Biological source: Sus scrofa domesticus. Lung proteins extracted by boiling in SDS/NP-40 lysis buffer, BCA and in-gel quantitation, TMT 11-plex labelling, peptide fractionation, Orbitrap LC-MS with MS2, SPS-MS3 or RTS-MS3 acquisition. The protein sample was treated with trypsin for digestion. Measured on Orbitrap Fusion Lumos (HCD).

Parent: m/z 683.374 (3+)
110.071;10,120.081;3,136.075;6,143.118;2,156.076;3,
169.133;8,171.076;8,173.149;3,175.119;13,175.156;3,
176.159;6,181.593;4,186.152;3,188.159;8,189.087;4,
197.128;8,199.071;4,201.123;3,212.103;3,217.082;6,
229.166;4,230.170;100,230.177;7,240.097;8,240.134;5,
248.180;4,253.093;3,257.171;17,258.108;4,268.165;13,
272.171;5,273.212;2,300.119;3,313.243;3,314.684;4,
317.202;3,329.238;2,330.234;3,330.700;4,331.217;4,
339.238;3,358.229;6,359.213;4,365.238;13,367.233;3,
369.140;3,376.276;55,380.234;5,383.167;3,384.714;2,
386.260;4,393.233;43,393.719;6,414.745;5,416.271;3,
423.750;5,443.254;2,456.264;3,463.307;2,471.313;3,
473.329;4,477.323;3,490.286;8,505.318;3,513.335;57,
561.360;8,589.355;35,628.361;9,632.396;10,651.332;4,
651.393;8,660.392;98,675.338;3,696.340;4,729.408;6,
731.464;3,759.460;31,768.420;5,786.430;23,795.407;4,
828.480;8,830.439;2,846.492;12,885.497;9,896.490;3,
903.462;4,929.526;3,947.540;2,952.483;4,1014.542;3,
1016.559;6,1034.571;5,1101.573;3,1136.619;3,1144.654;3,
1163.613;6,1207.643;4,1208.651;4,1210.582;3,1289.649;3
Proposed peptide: (tmt)-YPVAVSTSEVGTDHK(tmt)
How sure: near certain, 99%
Elemental formula: C85[13C]8H148N20[15N]2O29
Share of listed intensity explained: 75%
Backbone bonds with an ion: 14 of 14
Observed mass: 2047.100 Da
Order taken from the database: none
Annotated peaks:
immonium H: 110.07
immonium Y: 136.08
internal PV-CO: 169.13
internal ST-H2O: 171.08
internal ST: 189.09
internal PV: 197.13
internal SE-H2O: 199.07
internal SE: 217.08
intact tag: 230.17
internal DH: 253.09
y2²⁺: 257.17
internal PVA: 268.17
y3²⁺: 314.68
a1: 365.24
internal PVAV: 367.23
y1: 376.28
y5-H2O²⁺: 384.71
b1: 393.23
y5²⁺: 393.72
y6²⁺: 443.25
b2: 490.29
y2: 513.34
a3: 561.36
b3: 589.36
y3: 628.36
a4: 632.40
b4: 660.39
y4: 729.41
a5: 731.46
b5: 759.46
y5-H2O: 768.42
y5: 786.43
b6-H2O: 828.48
b6: 846.49
y6: 885.50
b7-H2O: 929.53
b7: 947.54
y7: 1014.54
b8-H2O: 1016.56
b8: 1034.57
y8: 1101.57
b9: 1163.61
y10: 1289.65